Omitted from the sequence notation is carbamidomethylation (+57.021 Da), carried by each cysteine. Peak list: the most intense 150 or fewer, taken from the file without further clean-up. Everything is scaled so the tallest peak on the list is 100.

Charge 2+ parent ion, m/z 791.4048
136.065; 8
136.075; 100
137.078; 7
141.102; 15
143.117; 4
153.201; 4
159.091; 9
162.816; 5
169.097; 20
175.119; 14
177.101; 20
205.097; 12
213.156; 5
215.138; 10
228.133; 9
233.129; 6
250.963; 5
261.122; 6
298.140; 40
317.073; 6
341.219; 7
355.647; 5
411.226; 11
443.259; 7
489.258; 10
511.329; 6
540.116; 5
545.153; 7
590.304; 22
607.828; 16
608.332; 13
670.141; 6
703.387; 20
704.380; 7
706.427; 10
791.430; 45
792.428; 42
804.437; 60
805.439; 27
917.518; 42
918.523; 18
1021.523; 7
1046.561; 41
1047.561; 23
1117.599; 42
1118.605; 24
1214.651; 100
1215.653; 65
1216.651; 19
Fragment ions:
- 175.12: y1
- 489.26: y3
- 590.30: y4
- 703.39: y5
- 804.44: y6
- 917.52: y7
- 1046.56: y8
- 1117.60: y9
- 1214.65: y10
- 607.83: y10^2
- 205.10: b2
- 177.10: a2
- 141.10: int. PA-CO
- 169.10: int. PA
- 215.14: int. IT
- 233.13: int. YP-CO
- 261.12: int. YP
- 298.14: int. PAE
- 411.23: int. PAEI
- 136.08: immonium Y
- 159.09: immonium W
- 137.08: immonium Y+i
- 608.33: y10^2+i
- 805.44: y6+i
- 918.52: y7+i
- 1047.56: y8+i
- 1118.61: y9+i
- 1215.65: y10+i
- 1216.65: y10+2i
Leading candidate: GFYPAEITLTWQR [99%]
Chemical formula: C75H108N18O20
Calculated mass: 1580.7987 Da
Precursor mass error: -2.3 ppm
Share of listed intensity explained: 80%
Bonds covered: 10 of 12
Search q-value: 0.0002

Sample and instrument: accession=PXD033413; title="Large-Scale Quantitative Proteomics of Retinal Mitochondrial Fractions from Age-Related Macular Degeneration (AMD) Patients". Organism: Homo sapiens. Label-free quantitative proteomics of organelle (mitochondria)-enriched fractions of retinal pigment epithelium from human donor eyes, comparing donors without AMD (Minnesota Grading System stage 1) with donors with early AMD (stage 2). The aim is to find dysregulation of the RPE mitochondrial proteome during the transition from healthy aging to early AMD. Experimental condition: material: retinal pigment epithelium, organelle-enriched fraction; clinical group: early AMD (Minnesota Grading System stage 2). Protein digestion was performed with trypsin. The mass spectrometer was Orbitrap Fusion Lumos.